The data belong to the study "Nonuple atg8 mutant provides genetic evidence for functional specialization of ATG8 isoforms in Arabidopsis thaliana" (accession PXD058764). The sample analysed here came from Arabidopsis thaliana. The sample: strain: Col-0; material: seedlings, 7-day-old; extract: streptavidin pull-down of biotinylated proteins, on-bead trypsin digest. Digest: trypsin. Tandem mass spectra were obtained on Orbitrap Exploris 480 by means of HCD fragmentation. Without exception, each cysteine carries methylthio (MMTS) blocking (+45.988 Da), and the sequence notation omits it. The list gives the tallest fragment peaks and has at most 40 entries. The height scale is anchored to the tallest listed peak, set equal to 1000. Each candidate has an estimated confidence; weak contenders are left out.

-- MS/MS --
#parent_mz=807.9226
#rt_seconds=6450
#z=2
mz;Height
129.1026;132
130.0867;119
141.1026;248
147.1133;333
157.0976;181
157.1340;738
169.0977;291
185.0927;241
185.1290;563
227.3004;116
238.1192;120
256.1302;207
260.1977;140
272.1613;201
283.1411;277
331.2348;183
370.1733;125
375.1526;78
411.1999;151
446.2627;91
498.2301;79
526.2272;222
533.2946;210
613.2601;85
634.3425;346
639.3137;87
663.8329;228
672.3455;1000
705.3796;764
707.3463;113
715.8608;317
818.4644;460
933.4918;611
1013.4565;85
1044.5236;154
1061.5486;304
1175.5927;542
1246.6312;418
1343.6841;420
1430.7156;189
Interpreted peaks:
129.1026: y1-H2O
130.0867: y1-NH3
141.1026: internal-PA-CO
147.1133: y1
157.0976: internal-SP-CO
157.1340: a2
169.0977: internal-PA
185.0927: internal-SP
185.1290: b2
238.1192: internal-SPA-H2O
256.1302: internal-SPA
260.1977: y2
272.1613: b3
283.1411: internal-PAN
331.2348: y3
370.1733: internal-SPAN
375.1526: internal-ATSD
411.1999: internal-PANQ
446.2627: y4
526.2272: internal-PANQD
533.2946: y5
634.3425: y6
639.3137: internal-PANQDL
663.8329: y13-NH3++
672.3455: y13++
705.3796: y7
707.3463: y14-NH3++
715.8608: y14++
818.4644: y8
933.4918: y9
1044.5236: y10-NH3
1061.5486: y10
1175.5927: y11
1246.6312: y12
1343.6841: y13
1430.7156: y14
Ranking:
1. AISPANQDLATSDAIK (0.50)
2. AISPANQDIATSDAIK (0.50)
I/L variants: identical fragment masses.